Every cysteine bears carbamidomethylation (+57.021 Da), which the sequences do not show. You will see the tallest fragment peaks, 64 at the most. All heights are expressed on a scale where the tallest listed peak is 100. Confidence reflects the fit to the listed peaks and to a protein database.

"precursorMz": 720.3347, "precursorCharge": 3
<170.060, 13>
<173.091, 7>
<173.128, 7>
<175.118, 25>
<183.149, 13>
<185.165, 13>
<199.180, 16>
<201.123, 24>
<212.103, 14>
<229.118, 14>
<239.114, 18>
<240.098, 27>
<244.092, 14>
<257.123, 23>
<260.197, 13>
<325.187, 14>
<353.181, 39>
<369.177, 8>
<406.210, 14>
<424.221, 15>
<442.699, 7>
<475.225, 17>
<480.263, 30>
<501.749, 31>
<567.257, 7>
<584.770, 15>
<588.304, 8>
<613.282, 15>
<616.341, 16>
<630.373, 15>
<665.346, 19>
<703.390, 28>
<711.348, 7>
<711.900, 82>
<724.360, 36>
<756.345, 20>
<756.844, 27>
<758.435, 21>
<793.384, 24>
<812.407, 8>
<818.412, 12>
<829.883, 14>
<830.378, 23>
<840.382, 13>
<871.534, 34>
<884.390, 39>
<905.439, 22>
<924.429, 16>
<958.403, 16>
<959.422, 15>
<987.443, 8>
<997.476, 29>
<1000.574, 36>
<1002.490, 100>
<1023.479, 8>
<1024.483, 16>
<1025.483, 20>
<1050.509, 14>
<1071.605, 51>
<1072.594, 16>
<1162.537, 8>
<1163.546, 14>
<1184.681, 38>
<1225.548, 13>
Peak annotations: 406.210 is y3; 616.341 is y5; 818.412 is y7; 905.439 is y8; 1002.490 is y9; 501.749 is y9²⁺; 724.360 is b7; 884.390 is b8; 442.699 is b8²⁺; 997.476 is b9
Rank 1: LHSTDGICLCPSDSPICVK - 99%
Formula: C89H147N25O31S3
Monoisotopic mass: 2157.9857 Da
Precursor mass error: -1.6 ppm
Share of listed intensity explained: 23%
Bond coverage: 8 of 18
From protein: Ubiquitin carboxyl-terminal hydrolase 47 (A0A7M7QBM2)
Protein positions: 1127-1145
Taxon: Nasonia vitripennis
Precursor neutral mass: 2157.982 Da

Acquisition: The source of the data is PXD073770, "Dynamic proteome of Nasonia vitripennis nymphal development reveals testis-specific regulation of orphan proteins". This one is from Nasonia vitripennis. Protease for the digest: trypsin. Data acquired on Q Exactive HF.